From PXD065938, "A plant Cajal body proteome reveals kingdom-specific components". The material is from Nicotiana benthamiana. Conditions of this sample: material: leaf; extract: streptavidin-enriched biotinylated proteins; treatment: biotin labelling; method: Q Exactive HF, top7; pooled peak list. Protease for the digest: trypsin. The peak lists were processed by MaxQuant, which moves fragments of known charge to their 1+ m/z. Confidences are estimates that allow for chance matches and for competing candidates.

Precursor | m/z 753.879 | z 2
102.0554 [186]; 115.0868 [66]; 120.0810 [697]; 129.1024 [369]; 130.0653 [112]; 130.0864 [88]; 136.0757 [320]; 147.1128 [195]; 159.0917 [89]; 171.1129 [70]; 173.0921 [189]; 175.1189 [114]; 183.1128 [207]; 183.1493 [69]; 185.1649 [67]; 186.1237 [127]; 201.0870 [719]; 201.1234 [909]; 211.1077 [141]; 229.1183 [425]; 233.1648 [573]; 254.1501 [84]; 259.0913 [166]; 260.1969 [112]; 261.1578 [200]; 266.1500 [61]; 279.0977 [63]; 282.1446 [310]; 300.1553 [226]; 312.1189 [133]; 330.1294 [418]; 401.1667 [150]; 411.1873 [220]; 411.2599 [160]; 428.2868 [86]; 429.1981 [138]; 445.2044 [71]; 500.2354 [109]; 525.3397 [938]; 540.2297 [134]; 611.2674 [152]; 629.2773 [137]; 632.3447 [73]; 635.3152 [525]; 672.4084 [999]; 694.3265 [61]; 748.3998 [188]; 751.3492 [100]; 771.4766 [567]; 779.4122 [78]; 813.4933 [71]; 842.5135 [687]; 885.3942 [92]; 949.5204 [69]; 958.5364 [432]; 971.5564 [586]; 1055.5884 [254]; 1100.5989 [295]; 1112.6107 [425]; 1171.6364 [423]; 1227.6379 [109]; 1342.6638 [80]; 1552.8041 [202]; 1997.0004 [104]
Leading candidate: EVAEEAVFP[+15.9949]C[+57.0215]VLK
Estimated confidence: moderate
Fragment ions: 102.06: a1, 120.08: imm(F), 129.10: y1-H2O, 130.09: y1-NH3, 147.11: y1, 201.12: a2, 211.11: b2-H2O, 229.12: b2, 260.20: y2, 282.14: b3-H2O, 300.16: b3, 312.12: internal AEE-H2O, 330.13: internal AEE, 401.17: internal AEEA, 411.19: b4-H2O, 429.20: b4, 540.23: b5-H2O, 611.27: b6-H2O, 629.28: b6, 632.34: y5, 779.41: y6, 949.52: y8